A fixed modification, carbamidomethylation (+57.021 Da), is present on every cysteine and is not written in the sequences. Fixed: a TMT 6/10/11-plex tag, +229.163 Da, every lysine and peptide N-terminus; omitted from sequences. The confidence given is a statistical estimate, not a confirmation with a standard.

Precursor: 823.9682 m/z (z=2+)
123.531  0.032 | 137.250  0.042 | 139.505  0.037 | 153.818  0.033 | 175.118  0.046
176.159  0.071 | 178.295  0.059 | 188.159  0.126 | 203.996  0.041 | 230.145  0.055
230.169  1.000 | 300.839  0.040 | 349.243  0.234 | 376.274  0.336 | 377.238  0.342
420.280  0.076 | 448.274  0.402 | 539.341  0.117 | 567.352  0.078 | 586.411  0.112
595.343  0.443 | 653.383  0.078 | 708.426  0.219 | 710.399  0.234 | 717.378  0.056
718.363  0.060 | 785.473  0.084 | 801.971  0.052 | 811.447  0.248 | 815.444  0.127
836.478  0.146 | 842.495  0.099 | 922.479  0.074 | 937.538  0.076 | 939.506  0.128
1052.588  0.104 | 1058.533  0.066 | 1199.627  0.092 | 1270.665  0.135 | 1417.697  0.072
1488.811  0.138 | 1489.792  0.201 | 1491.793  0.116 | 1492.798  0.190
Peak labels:
whole tag: 230.169
a1: 349.243
y1: 376.274
b1: 377.238
a2: 420.280
b2: 448.274
y2: 539.341
a3: 567.352
b3: 595.343
y3: 653.383
b4: 708.426
y4: 710.399
y5: 811.447
b5: 836.478
y6-NH3: 922.479
b6: 937.538
y6: 939.506
y7: 1052.588
Peptide candidates:
1) FAFLQTGNYK: 0.99
PTMs: only the fixed ones | Precursor mass error: -0.9 ppm

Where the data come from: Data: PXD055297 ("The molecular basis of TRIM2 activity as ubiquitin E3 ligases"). The study covers Homo sapiens and Mus musculus. Sample details: method: TMT isobaric labelling, high pH reversed-phase fractionation, nanoLC-MS/MS DDA; fraction: fraction 7. Digestion: trypsin. Acquired with HCD fragmentation.